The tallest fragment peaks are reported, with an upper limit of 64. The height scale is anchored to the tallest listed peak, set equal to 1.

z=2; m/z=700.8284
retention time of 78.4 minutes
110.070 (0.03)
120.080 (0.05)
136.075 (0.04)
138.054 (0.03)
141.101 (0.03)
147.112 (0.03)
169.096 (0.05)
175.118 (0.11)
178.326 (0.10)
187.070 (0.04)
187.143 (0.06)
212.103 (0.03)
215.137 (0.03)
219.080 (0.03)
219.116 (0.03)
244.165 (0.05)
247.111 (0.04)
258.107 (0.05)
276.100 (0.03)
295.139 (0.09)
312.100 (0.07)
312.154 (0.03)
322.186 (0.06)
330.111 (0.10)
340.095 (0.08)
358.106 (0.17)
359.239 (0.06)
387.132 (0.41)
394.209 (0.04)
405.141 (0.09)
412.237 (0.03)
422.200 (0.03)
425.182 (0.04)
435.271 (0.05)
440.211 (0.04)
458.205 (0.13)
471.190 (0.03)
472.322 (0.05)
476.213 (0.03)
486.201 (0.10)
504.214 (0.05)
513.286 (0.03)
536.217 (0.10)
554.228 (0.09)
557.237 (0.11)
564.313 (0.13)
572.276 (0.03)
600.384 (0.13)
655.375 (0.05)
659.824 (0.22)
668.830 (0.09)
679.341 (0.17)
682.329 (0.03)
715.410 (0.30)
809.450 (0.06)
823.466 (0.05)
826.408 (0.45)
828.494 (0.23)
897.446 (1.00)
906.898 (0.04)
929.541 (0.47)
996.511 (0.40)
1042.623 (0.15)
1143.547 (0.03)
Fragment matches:
897.446,y7
826.408,y6
387.132,b4-H2O
996.511,y8
679.341,y5
564.313,y4
175.118,y1
557.237,b6-H2O
486.201,b5-H2O
668.830,precursor-CH4SO^2
405.141,b4
322.186,y2
435.271,y3
258.107,b3
504.214,b5
120.080,imm(F)
440.211,b5-CH4SO
187.070,b2
247.111,internal-M(ox)V
1143.547,y9
219.116,internal-M(ox)V-CO
572.276,y9^2
219.080,internal-AM(ox)
276.100,internal-GAM(ox)
476.213,a5
Match: EGAM(ox)VAFDELFR (confidence 99%)
Mods: oxidation on M4
Monoisotopic mass: 1399.6442 Da
Mass error: -1.4 ppm
Share of listed intensity explained: 51%
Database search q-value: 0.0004
Stretches of unproven order: E1-G2

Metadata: Species in the dataset: Yarrowia lipolytica and Rhodotorula toruloides. Experimental condition: strain: IFO0880; material: cells; method: label-free data-dependent acquisition, Orbitrap Fusion Lumos. The enzyme used for digestion was trypsin. Method used for fragmentation: HCD.